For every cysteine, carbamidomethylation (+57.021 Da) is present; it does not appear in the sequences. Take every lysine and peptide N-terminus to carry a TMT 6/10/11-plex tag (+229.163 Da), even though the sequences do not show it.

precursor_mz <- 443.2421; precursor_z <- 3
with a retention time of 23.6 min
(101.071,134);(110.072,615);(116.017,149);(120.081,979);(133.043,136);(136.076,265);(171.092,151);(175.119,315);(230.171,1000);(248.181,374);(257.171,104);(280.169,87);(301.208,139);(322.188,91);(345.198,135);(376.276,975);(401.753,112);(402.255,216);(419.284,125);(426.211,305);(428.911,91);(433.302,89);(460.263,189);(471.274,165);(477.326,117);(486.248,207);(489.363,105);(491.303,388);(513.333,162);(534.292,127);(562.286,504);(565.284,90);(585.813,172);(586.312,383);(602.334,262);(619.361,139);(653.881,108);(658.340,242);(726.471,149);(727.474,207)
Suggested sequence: ATCFQDK (prob. 98%)
Modified residues: only the fixed ones; Molecular formula: C52[13C]8H96N12[15N]2O17S; Matched intensity: 49%; Bond coverage: 6 of 6; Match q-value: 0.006; Protein match: Afamin, isoform CRA_c (Afm, A6KKF6); Position in protein: 199-205; Taxon: Rattus norvegicus; Neutral mass: 1326.704 Da; Order taken from the database: none
Assignments:
(101.071,134) = immonium Q;(110.072,615) = ?;(116.017,149) = ?;(120.081,979) = immonium F;(133.043,136) = immonium C(cam);(136.076,265) = ?;(171.092,151) = ?;(175.119,315) = ?;(230.171,1000) = whole tag;(248.181,374) = ?;(257.171,104) = ?;(280.169,87) = ?;(301.208,139) = b1;(322.188,91) = ?;(345.198,135) = ?;(376.276,975) = y1;(401.753,112) = ?;(402.255,216) = b2;(419.284,125) = ?;(426.211,305) = ?;(428.911,91) = ?;(433.302,89) = ?;(460.263,189) = ?;(471.274,165) = ?;(477.326,117) = ?;(486.248,207) = ?;(489.363,105) = ?;(491.303,388) = y2;(513.333,162) = ?;(534.292,127) = a3;(562.286,504) = b3;(565.284,90) = ?;(585.813,172) = ?;(586.312,383) = ?;(602.334,262) = y3-NH3;(619.361,139) = y3;(653.881,108) = ?;(658.340,242) = ?;(726.471,149) = ?;(727.474,207) = ?

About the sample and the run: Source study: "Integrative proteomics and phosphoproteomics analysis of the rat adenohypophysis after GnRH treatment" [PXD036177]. The origin of the sample is Rattus norvegicus. The sample: material: adenohypophysis; multiplexed conditions: negative control and GnRH (gonadorelin) treated. enzyme=trypsin. Note that the data were acquired on Q Exactive HF with HCD fragmentation.